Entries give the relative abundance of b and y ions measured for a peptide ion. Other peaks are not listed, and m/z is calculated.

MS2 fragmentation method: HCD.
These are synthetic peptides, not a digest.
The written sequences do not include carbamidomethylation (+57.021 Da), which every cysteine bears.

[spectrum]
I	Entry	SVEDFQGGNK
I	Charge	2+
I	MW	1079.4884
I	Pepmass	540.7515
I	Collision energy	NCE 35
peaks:
147.113/5.0 <y1+>
187.108/49.0 <b2+>
261.156/10.0 <y2+>
316.150/3.0 <b3+>
318.177/8.0 <y3+>
375.199/48.0 <y4+>
503.257/15.0 <y5+>
650.326/33.0 <y6+>
765.353/39.0 <y7+>
894.395/100.0 <y8+>

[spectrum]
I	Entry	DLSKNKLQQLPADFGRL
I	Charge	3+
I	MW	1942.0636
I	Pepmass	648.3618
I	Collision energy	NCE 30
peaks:
132.102/14.0 <y1+>
229.118/15.0 <b2+>
316.150/3.0 <b3+>
345.224/2.0 <y3+>
388.208/28.0 <y7++>
400.237/2.0 <b7++>
444.751/2.0 <y8++>
464.267/2.0 <b8++>
492.293/21.0 <y4+>
528.296/4.0 <b9++>
558.288/2.0 <b5+>
584.838/9.0 <b10++>
607.320/9.0 <y5+>
678.357/11.0 <y6+>
686.383/3.0 <b6+>
726.396/3.0 <b13++>
750.420/3.0 <y13++>
775.410/100.0 <y7+>
799.467/4.0 <b7+>
814.468/6.0 <y14++>
857.984/9.0 <y15++>
888.494/11.0 <y8+>
906.492/3.0 <b16++>
1016.552/4.0 <y9+>
1055.584/2.0 <b9+>
1168.668/4.0 <b10+>

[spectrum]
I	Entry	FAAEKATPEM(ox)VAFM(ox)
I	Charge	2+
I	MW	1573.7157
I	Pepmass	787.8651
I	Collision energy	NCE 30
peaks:
166.053/67.0 <y1+>
219.113/19.0 <b2+>
290.150/7.0 <b3+>
313.122/100.0 <y2+>
384.159/20.0 <y3+>
419.193/8.0 <b4+>
546.755/46.0 <b10++>
596.289/16.0 <b11++>
618.325/16.0 <b6+>
631.808/9.0 <b12++>
719.372/43.0 <b7+>
856.358/20.0 <y7+>
945.468/7.0 <b9+>
1092.503/14.0 <b10+>
1191.571/10.0 <b11+>
1262.609/20.0 <b12+>
1409.677/6.0 <b13+>

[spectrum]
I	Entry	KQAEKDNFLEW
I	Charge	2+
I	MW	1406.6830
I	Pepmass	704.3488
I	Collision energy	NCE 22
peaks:
205.097/12.0 <y1+>
257.161/3.0 <b2+>
328.198/2.0 <b3+>
334.140/16.0 <y2+>
447.224/4.0 <y3+>
457.241/7.0 <b4+>
481.241/2.0 <b8++>
537.783/9.0 <b9++>
594.292/4.0 <y4+>
602.304/100.0 <b10++>
640.301/5.0 <y10++>
700.362/5.0 <b6+>
708.335/2.0 <y5+>
814.405/2.0 <b7+>
951.457/4.0 <y7+>
961.474/8.0 <b8+>
1074.558/38.0 <b9+>
1080.500/4.0 <y8+>
1151.537/17.0 <y9+>
1203.600/11.0 <b10+>
1279.595/13.0 <y10+>

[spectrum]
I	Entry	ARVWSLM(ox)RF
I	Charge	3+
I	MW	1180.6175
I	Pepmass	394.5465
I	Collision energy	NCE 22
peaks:
166.086/7.0 <y1+>
228.146/8.0 <b2+>
235.115/2.0 <y3++>
257.150/12.0 <b4++>
291.657/16.0 <y4++>
300.666/8.0 <b5++>
322.187/8.0 <y2+>
327.214/12.0 <b3+>
335.173/7.0 <y5++>
357.208/2.0 <b6++>
469.223/100.0 <y3+>
508.777/4.0 <b8++>
513.293/21.0 <b4+>
555.797/1.0 <y8++>
582.307/71.0 <y4+>
600.325/61.0 <b5+>
669.339/30.0 <y5+>
713.409/5.0 <b6+>

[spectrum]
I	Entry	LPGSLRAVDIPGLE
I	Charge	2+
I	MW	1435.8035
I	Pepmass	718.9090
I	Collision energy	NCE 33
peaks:
148.060/12.0 <y1+>
211.144/3.0 <b2+>
261.145/20.0 <y2+>
268.166/32.0 <b3+>
318.166/5.0 <y3+>
415.219/100.0 <y4+>
455.261/18.0 <b9++>
511.803/6.0 <b10++>
528.303/3.0 <y5+>
560.330/2.0 <b11++>
588.840/14.0 <b12++>
624.383/1.0 <b6+>
645.382/1.0 <b13++>
662.367/1.0 <y13++>
794.488/3.0 <b8+>
909.515/74.0 <b9+>
1022.599/46.0 <b10+>
1176.674/18.0 <b12+>
1226.674/4.0 <y12+>
1289.758/2.0 <b13+>
1323.727/2.0 <y13+>